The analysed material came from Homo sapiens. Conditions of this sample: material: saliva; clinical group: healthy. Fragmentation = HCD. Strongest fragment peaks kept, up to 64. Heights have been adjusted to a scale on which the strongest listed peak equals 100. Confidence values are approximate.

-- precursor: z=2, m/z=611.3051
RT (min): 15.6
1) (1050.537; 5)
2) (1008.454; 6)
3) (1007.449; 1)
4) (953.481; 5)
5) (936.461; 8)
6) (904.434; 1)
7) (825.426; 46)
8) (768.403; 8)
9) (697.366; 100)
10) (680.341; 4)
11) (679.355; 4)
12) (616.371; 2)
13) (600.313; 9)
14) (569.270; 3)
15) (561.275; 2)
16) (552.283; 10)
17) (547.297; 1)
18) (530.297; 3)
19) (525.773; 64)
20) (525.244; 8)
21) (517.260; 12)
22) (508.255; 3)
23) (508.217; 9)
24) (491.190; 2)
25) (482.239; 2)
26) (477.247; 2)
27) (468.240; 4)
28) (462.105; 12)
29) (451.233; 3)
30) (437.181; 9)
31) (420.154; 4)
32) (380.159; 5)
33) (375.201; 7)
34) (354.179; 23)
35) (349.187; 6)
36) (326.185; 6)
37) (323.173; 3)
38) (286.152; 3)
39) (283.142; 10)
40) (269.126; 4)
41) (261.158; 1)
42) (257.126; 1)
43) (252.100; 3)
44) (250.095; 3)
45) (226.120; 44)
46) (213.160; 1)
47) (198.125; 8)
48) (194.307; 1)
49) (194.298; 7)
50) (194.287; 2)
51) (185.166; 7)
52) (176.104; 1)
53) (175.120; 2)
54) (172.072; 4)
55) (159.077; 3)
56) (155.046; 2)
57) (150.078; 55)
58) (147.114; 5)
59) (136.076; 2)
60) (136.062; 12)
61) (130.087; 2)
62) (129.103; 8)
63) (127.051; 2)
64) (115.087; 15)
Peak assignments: 147.114 (y1 +K) | 261.158 (y2 +N) | 375.201 (y4 +GG) | 600.313 (y6 +PQ) | 697.366 (y7 +P) | 349.187 (y7++) | 768.403 (y8 +A) | 825.426 (y9 +G) | 953.481 (y10 +Q) | 477.247 (y10++) | 1050.537 (y11 +P) | 525.773 (y11++) | 172.072 (b2 +GN) | 269.126 (b3 +P) | 525.244 (b6 +QGA) | 904.434 (b10) | 129.103 (y1-H2O) | 130.087 (y1-NH3) | 680.341 (y7-NH3) | 936.461 (y10-NH3) | 517.260 (y11-NH3++) | 155.046 (b2-NH3) | 252.100 (b3-NH3) | 380.159 (b4-NH3) | 437.181 (b5-NH3) | 508.217 (b6-NH3) | 198.125 (int. PQ-CO) | 226.120 (int. PQ) | 257.126 (int. QGA) | 283.142 (int. PQG) | 323.173 (int. PPQ) | 354.179 (int. PQGA) | 451.233 (int. PQGAP)
Candidate peptides:
1. GNPQGAPPQGGNK [0.99]
Mods: none
Formula: C50H80N18O18
Calculated mass: 1220.5898 Da
Error: +4.8 ppm
Matched intensity: 71%
Backbone bonds with an ion: 10 of 12
From protein: Basic salivary proline-rich protein 2 (PRB2, P02812)
Location: 34-46
Organism: Homo sapiens
Observed mass: 1220.596 Da
Residues the ladder does not order: G1-N2, P8-Q9